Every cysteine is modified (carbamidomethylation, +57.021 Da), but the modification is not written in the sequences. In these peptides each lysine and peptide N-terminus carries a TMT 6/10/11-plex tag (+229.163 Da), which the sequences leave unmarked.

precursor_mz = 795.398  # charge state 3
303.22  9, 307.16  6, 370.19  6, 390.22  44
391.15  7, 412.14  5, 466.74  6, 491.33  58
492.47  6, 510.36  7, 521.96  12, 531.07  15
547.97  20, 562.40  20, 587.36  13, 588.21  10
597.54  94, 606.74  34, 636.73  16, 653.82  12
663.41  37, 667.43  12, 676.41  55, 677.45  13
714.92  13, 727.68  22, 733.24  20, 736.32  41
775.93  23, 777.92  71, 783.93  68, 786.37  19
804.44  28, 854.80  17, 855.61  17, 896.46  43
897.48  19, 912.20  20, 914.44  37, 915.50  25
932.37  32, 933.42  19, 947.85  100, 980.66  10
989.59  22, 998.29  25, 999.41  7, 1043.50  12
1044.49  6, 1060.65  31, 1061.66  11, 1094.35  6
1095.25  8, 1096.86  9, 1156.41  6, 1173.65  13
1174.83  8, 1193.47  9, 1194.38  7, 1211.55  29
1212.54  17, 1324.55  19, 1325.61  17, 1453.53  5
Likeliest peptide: LS(+79.97)PGSYPTVIQQQNATSQR, probability 90% / LSPGSY(+79.97)PTVIQQQNATSQR, probability 5%
Modified residues: phosphorylation on S2 | Molecular formula: C96[13C]4H164N28[15N]O36P | Monoisotopic mass: 2383.1736 Da | Cleavages seen: 12 of 18 | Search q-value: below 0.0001 | Order not fixed by the main ion series: L1-S2, P3-Y6, P7-T8, Q18-R19
Explained peaks (best match): [(303.22, "y2 +QR"), (390.22, "y3 +S"), (491.33, "y4 +T"), (562.40, "y5 +A"), (676.41, "y6 +N"), (804.44, "y7 +Q"), (932.37, "y8 +Q"), (466.74, "y8 2+"), (1060.65, "y9 +Q"), (531.07, "y9 2+"), (1173.65, "y10 +I"), (587.36, "y10 2+"), (636.73, "y11 2+ +V"), (736.32, "y13 2+ +PT"), (510.36, "b2 +LS(+79.97)"), (914.44, "b6"), (1211.55, "b9 +PTV"), (606.74, "b9 2+"), (912.20, "b14 2+"), (947.85, "b15 2+ +A"), (998.29, "b16 2+ +T"), (786.37, "y7-H2O"), (1043.50, "y9-NH3"), (521.96, "y9-H2O 2+"), (896.46, "b6-H2O"), (597.54, "b9-H2O 2+"), (653.82, "b10-H2O 2+"), (391.15, "y3 M+1"), (492.47, "y4 M+1"), (677.45, "y6 M+1"), (897.48, "b6-H2O M+1"), (933.42, "y8 M+1"), (1044.49, "y9-NH3 M+1"), (1061.66, "y9 M+1"), (1174.83, "y10 M+1"), (1212.54, "b9 M+1")]

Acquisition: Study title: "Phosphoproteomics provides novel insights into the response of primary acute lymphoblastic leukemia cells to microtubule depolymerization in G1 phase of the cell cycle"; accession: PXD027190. Organism: Homo sapiens. Conditions of this sample: strain: ALL-5 primary acute lymphoblastic leukemia cells; material: cells (G1 phase, elutriated); health: acute lymphoblastic leukemia; medium: Iscove's Modified Dulbecco's Medium with supplements; extract: phosphopeptide enriched (TiO2 and Fe-NTA). The peptides come from proteins digested with trypsin. Instrument used: Orbitrap Fusion Lumos. Fragment m/z values are accurate only to about 0.5.